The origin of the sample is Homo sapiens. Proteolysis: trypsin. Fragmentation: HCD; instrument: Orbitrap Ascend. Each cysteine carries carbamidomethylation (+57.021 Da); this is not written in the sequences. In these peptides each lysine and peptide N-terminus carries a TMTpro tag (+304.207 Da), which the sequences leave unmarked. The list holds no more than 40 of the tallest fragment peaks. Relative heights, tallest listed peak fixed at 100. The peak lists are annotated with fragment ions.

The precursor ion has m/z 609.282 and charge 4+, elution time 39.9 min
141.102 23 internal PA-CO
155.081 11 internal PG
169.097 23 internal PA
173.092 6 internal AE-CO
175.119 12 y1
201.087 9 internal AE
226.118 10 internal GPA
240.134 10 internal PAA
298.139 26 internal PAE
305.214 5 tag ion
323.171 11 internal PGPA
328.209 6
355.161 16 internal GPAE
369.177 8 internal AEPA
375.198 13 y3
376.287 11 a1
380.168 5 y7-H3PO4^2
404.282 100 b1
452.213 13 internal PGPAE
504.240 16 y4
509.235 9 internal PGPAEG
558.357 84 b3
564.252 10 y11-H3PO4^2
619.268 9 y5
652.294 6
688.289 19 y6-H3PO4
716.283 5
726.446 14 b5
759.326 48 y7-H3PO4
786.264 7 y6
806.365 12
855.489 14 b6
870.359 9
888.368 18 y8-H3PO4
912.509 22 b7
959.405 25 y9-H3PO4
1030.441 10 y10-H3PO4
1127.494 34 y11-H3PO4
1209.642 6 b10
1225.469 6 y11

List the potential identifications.
VPGPAEGPAEPAAEAS(ph)DEAER
Posterior probability: 99%